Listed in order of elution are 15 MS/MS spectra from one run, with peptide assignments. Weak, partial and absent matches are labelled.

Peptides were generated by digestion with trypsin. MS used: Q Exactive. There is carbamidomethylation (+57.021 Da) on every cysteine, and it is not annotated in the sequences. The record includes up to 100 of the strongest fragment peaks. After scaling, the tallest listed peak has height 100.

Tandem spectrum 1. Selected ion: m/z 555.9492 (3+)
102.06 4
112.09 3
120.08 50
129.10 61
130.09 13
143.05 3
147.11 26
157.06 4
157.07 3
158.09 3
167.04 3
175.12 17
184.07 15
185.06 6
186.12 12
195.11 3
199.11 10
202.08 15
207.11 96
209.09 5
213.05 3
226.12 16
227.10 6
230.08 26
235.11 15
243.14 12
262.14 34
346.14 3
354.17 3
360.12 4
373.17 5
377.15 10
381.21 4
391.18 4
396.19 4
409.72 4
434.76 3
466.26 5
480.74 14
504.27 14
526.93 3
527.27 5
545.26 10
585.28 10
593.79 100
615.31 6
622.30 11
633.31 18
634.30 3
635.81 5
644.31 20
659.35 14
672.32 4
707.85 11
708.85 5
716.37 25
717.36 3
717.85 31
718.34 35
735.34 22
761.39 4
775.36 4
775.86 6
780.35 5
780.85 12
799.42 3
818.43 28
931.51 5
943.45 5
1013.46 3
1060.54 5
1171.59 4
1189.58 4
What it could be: no confident match

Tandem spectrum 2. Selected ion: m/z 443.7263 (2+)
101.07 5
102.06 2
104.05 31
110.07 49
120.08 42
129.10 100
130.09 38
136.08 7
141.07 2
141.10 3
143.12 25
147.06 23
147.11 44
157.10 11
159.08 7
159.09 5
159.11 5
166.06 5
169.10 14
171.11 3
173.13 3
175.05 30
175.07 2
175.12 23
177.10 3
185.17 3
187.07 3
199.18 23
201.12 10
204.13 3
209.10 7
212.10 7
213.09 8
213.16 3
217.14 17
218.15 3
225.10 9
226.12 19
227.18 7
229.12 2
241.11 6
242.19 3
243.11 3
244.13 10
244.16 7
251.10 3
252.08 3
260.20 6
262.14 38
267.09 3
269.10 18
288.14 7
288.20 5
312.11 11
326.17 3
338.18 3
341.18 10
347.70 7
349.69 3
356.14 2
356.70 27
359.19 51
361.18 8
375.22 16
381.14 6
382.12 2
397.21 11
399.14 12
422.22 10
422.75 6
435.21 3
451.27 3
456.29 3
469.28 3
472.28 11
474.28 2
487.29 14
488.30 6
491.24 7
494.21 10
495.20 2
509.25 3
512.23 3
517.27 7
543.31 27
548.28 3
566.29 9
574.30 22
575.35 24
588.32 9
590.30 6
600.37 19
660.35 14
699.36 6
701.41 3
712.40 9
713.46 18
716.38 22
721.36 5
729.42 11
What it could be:
1) (carb)-MHSLIDK (confidence 0.90)
Ion assignments: 147.11 y1 +K, 262.14 y2 +D, 375.22 y3 +I, 488.30 y4 +L, 575.35 y5 +S, 712.40 y6 +H, 356.70 y6^2+, 175.05 b1 +(carb)-M, 312.11 b2 +H, 399.14 b3 +S, 512.23 b4 +L, 129.10 y1-H2O, 130.09 y1-NH3, 244.13 y2-H2O, 347.70 y6-H2O^2+, 381.14 b3-H2O, 494.21 b4-H2O, 147.06 a1, 435.21 prec-NH3^2+, 338.18 int(HSL), 451.27 int(HSLI), 104.05 imm(M), 110.07 imm(H)

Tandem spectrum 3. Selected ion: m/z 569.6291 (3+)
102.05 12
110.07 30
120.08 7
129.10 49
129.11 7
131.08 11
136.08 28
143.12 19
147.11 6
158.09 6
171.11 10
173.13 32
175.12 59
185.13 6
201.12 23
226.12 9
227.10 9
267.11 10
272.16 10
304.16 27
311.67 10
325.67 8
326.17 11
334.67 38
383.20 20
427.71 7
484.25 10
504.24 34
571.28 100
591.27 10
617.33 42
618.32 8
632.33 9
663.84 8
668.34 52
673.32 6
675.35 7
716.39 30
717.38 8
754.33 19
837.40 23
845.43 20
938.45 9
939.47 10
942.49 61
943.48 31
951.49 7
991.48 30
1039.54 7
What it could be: unidentified

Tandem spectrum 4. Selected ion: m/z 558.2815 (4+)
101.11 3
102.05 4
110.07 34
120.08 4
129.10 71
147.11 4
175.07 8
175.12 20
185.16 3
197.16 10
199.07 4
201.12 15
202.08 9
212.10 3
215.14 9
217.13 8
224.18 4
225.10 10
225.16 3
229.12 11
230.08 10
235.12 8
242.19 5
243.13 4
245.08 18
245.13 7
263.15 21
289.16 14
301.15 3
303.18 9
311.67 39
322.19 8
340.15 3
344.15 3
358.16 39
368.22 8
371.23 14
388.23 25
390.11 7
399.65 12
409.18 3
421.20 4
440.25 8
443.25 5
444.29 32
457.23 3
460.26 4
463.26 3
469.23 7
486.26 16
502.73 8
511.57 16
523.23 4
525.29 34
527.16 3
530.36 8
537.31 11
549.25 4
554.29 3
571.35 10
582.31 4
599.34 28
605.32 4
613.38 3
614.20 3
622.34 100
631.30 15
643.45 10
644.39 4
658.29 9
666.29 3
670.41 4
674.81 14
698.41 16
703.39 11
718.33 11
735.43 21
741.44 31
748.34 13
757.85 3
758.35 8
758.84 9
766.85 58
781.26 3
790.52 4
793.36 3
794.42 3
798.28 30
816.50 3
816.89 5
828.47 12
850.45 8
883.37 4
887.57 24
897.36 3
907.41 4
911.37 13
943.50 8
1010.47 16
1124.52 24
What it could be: unknown

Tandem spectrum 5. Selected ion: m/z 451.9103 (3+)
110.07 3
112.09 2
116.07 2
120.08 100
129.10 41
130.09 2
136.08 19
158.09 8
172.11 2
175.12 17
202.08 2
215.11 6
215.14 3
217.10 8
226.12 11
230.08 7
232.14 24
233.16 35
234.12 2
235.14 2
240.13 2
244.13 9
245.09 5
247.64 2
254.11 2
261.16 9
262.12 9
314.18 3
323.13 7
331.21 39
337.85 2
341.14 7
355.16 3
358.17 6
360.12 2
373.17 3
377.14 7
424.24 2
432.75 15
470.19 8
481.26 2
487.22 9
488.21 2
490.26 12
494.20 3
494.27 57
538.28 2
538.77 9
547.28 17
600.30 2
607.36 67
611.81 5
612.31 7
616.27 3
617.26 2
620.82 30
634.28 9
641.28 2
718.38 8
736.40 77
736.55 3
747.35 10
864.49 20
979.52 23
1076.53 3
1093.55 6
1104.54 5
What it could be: no reliable match

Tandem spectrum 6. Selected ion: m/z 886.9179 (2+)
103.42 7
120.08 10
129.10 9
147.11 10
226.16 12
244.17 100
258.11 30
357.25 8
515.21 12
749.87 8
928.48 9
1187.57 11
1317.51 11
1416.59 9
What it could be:
1) (carb)-DVQEACVHDGYVLPK (confidence 0.90)
Ion assignments: 147.11 y1 +K, 244.17 y2 +P, 357.25 y3 +L, 928.48 y8, 1187.57 y10 +CV, 258.11 b2 +(carb)-DV, 515.21 b4 +QE, 1317.51 b11, 1416.59 b12 +V, 129.10 y1-H2O, 226.16 y2-H2O, 749.87 y13-NH3^2+

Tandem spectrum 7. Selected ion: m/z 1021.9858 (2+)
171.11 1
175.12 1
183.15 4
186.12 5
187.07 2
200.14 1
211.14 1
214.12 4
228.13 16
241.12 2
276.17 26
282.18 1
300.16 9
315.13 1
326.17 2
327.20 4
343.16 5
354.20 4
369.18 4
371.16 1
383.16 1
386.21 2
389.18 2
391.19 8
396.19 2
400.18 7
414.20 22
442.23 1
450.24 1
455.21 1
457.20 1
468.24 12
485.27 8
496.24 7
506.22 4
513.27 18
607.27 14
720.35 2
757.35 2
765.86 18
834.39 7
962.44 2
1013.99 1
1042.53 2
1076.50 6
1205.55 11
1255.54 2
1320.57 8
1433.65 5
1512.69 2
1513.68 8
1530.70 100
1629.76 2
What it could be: unassigned

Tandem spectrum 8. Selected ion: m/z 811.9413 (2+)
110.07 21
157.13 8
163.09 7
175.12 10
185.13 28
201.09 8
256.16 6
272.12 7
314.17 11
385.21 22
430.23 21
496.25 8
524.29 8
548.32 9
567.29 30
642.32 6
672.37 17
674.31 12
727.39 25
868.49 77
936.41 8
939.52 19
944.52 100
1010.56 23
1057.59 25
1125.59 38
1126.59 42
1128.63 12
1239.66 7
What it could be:
1) LAEAIDAAPVPLSGE(me)R (confidence 0.80)
Ion assignments: 175.12 y1 +R, 672.37 y6, 868.49 y8 +PV, 939.52 y9 +A, 1010.56 y10 +A, 1125.59 y11 +D, 185.13 b2 +LA, 314.17 b3 +E, 385.21 b4 +A, 157.13 a2, 201.09 int(AE), 272.12 int(AEA)

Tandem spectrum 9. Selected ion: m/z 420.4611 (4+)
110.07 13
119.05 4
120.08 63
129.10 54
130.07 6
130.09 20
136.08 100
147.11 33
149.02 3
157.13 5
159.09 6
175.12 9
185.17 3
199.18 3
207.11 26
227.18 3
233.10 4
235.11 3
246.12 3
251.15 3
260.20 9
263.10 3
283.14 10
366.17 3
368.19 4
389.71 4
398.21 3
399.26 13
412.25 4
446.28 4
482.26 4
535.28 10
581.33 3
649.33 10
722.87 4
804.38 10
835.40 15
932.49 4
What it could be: no confident match

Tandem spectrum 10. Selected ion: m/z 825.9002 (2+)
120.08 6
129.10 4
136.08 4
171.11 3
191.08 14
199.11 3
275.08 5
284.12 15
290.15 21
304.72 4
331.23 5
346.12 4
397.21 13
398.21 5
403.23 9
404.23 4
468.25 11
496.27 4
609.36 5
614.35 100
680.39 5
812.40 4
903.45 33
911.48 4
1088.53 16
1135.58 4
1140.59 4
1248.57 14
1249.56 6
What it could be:
1) (carb)-FVLCGGAPLSSDTQR (confidence 0.40)
Ion assignments: 404.23 y3 +TQR, 903.45 y8, 1088.53 y11 +GGA, 1248.57 y12 +C, 191.08 b1 +(carb)-F, 290.15 b2 +V, 403.23 b3 +L, 275.08 int(CGG), 346.12 int(CGGA), 120.08 imm(F)

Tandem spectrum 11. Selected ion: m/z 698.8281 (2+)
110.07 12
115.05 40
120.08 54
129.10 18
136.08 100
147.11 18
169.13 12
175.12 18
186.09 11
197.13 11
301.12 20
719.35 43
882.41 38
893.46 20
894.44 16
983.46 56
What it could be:
1) (carb)-AADLTYWESAAR (confidence 0.80)
Ion assignments: 175.12 y1 +R, 719.35 y6, 882.41 y7 +Y, 983.46 y8 +T, 115.05 b1 +(carb)-A, 186.09 b2 +A, 301.12 b3 +D, 136.08 imm(Y)

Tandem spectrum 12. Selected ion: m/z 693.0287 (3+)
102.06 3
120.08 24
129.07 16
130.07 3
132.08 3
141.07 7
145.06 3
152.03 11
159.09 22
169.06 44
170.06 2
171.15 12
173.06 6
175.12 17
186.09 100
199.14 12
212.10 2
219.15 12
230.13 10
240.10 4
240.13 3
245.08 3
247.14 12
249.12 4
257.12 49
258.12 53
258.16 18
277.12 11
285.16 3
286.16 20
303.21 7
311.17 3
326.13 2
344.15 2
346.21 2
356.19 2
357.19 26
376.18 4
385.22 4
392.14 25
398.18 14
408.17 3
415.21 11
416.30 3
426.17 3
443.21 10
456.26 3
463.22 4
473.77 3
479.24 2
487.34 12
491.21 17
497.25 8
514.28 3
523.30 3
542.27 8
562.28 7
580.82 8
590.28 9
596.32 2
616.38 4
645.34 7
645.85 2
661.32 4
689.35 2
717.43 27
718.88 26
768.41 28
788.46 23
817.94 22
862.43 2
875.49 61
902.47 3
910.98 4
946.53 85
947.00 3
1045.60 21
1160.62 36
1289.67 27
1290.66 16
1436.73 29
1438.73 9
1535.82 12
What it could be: unidentified

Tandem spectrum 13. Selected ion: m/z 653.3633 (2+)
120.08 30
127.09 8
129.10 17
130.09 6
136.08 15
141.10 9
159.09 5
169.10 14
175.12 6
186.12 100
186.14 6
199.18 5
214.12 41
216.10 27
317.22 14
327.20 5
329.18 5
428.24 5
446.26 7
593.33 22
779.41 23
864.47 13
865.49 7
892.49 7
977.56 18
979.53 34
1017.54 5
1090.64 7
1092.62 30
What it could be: no peptide assigned

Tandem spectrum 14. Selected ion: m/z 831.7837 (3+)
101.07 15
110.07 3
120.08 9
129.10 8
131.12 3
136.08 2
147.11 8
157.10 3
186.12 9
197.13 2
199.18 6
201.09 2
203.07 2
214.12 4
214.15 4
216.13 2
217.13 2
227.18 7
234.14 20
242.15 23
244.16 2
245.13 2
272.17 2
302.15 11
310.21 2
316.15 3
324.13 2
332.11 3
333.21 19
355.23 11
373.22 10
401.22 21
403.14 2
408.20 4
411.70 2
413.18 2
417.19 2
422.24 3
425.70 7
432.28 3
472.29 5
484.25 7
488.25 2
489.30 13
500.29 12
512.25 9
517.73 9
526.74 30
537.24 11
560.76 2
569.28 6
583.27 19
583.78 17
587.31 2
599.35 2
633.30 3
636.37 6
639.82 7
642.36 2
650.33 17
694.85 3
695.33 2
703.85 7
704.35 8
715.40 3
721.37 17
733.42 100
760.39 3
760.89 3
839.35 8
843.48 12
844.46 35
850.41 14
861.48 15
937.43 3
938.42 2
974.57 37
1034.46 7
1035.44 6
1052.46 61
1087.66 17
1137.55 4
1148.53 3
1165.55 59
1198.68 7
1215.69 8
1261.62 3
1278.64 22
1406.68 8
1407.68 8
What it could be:
1) NVGHEIAEADLLQLLQPFGNVSK picked at isotope +1 (confidence 0.50)
2) NVGHEIAEADLLQLQLPFGNVSK picked at isotope +1 (confidence 0.15)
The peaks leave doubt about the order of one residue pair.
Ion assignments (top candidate): 147.11 y1 +K, 234.14 y2 +S, 333.21 y3 +V, 214.12 b2 +NV, 408.20 b4 +GH, 537.24 b5 +E, 650.33 b6 +I, 721.37 b7 +A, 850.41 b8 +E, 425.70 b8^2+, 129.10 y1-H2O, 216.13 y2-H2O, 633.30 b6-NH3, 417.19 b8-NH3^2+, 186.12 a2, 101.07 imm(Q), 110.07 imm(H), 120.08 imm(F)

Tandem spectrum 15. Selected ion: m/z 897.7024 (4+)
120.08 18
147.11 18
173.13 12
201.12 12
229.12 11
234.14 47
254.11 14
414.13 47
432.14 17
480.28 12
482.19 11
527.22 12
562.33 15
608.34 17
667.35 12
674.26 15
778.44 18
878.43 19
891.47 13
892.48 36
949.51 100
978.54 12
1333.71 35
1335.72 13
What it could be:
1) DDNSLEVDFGALDLSTPHLTLPSSIGNGLQFVSK picked at isotope +1 (confidence 0.90)
Ion assignments: 147.11 y1 +K, 234.14 y2 +S, 480.28 y4 +FV, 608.34 y5 +Q, 778.44 y7 +GL, 892.48 y8 +N, 949.51 y9 +G, 1333.71 y13, 667.35 y13^2+, 432.14 b4, 674.26 b6 +LE, 414.13 b4-H2O, 173.13 int(SL-CO), 201.12 int(SL), 229.12 int(EV), 120.08 imm(F)